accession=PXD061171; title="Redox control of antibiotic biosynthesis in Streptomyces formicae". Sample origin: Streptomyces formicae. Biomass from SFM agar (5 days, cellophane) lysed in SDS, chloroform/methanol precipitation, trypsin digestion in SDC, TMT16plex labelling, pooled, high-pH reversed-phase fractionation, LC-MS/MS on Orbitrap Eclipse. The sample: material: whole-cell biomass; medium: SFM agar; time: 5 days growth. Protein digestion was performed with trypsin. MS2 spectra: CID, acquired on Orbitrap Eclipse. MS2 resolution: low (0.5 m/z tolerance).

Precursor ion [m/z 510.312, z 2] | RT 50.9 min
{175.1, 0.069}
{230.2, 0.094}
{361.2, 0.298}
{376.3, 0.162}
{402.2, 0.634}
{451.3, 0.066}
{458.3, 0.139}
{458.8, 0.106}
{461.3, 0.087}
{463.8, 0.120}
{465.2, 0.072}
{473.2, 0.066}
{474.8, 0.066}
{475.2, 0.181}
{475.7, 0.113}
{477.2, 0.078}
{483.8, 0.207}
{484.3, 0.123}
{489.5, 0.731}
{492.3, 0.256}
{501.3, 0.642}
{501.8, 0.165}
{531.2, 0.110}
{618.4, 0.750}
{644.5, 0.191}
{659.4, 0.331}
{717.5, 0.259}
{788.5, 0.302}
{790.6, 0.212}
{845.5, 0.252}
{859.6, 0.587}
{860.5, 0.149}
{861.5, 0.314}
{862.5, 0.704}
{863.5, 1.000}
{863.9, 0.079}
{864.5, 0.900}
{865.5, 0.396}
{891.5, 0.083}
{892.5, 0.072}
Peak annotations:
  175.1 y1 +R
  402.2 y4 +VAG
  531.2 y5 +E
  644.5 y6 +L
  376.3 b1 +[+304.2071]-A
  489.5 b2 +L
  618.4 b3 +E
  717.5 b4 +V
  788.5 b5 +A
  845.5 b6 +G
  461.3 a2
  501.3 prec-H2O^2
Best candidate: [+304.2071]-ALEVAGR (99%)
Mods: a TMTpro tag on the N-terminus | Explained intensity: 38% | Backbone bonds with an ion: 6 of 6 | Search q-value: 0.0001 | Observed mass: 1018.609 Da